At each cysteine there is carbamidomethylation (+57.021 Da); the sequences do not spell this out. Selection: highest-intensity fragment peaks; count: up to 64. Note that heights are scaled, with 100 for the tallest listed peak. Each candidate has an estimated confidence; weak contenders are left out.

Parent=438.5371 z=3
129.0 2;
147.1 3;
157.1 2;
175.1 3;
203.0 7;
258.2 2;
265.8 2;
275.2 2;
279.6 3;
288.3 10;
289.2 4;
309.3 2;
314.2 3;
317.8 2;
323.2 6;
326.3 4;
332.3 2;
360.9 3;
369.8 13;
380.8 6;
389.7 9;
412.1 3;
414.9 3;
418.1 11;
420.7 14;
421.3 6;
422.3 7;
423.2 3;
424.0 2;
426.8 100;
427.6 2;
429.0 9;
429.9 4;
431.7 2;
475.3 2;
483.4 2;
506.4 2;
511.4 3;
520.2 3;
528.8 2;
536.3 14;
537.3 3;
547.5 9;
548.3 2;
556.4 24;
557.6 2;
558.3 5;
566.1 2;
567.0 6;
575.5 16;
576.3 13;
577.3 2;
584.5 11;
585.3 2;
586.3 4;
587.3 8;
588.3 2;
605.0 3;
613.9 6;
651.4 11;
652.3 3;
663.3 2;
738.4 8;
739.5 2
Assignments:
147.1 → y1 +K
275.2 → y2 +Q
422.3 → y3 +F
536.3 → y4 +N
651.4 → y5 +D
738.4 → y6 +S
369.8 → y6^2
420.7 → y7^2 +T
556.4 → y10^2 +KSG
613.9 → y11^2 +D
203.0 → b2 +SD
418.1 → b4 +KS
663.3 → b7 +GTS
389.7 → b8^2 +D
520.2 → b10^2 +NF
584.5 → b11^2 +Q
547.5 → y10-H2O^2
558.3 → b6-H2O
575.5 → b11-H2O^2
175.1 → a2
423.2 → y3 13C
537.3 → y4 13C
652.3 → y5 13C
739.5 → y6 13C
First choice: SDKSGTSDNFQK - firm
Formula: C53H84N16O23
Monoisotopic mass: 1312.5895 Da
Precursor mass error: -0.0 ppm
Bonds covered: 10 of 11
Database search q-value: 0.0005
Source protein: Phosphate-binding protein PstS 2 (pstS2, P9WGT9)
Precursor neutral mass: 1312.589 Da
Order not fixed by the main ion series: K3-S4

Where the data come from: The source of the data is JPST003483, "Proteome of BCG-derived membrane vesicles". The analysed material came from Mycobacterium tuberculosis variant bovis BCG. Protein digestion was performed with trypsin. MS used: LTQ Orbitrap Velos Pro. Fragments were measured at unit resolution, so match them within 0.5 m/z.